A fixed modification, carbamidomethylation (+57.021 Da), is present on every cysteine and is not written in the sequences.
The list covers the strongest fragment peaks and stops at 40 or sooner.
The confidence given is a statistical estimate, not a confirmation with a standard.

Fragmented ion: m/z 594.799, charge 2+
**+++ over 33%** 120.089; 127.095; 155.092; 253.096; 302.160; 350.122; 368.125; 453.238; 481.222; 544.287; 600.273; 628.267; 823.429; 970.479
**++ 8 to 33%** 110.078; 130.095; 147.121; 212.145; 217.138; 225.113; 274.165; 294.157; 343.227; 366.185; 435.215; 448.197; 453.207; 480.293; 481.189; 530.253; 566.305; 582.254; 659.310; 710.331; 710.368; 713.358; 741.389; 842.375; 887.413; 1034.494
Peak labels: 544.287: y_4, 659.310: y_5, 887.413: y_7, 1034.494: y_8, 530.253: b_5, 343.227: y_3-CH4SO, 435.215: y_7-H2O^2
First choice: GPFIDDHLM(+15.99)K
Probability correct: 0.90
Other contenders: none close
Molecular formula: C53H81N13O16S; Explained intensity: 12%; Backbone bonds with an ion: 4 of 9; Protein: Small ribosomal subunit protein uS19 (rpsS, P56026); Location: 8-17; Precursor neutral mass: 1187.583 Da; Residues the ladder does not order: G1-P2, I4-D5, H7-K10

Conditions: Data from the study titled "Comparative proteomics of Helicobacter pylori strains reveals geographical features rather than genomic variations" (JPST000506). Experimental condition: organism: Helicobacter pylori. The proteins had been digested by trypsin.